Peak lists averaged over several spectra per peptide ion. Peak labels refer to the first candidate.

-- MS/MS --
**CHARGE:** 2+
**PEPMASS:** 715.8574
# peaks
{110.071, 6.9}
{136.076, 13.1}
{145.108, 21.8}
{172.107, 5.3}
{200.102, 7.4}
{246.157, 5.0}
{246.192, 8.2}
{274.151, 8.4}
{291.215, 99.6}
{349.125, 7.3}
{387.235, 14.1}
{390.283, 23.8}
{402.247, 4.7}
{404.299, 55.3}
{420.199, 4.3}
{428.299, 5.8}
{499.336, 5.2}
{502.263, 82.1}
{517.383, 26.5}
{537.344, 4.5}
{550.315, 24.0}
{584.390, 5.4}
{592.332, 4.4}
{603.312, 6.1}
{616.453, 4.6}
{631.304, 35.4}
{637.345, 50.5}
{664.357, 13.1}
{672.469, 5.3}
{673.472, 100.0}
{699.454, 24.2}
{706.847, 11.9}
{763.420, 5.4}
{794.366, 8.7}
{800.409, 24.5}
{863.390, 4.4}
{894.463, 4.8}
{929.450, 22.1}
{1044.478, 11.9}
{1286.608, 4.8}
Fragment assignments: {"291.215": "y1", "390.283": "y2", "550.315": "y3", "637.345": "y4", "800.409": "y5", "929.450": "y6", "1044.478": "y7", "274.151": "b1", "387.235": "b2", "502.263": "b3", "631.304": "b4", "794.366": "b5", "863.390": "b6-H2O", "246.157": "a1", "603.312": "a4", "706.847": "prec-H2O 2+", "136.076": "immonium Y", "145.108": "whole tag"}
Potential peptides:
- (+144.10)-ELDEYSC(+57.02)VK(+144.10) [very high, 99%]
Modifications: an iTRAQ 4-plex tag on the N-terminus, carbamidomethylation on C7 and an iTRAQ 4-plex tag on K9 | Formula: C56[13C]6H99N13[15N]2O21S | Matched intensity: 60% | Backbone bonds with an ion: 8 of 8 | Order not fixed by the main ion series: none

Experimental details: The specimen is from Plasmodium falciparum. The data were collected using HCD fragmentation.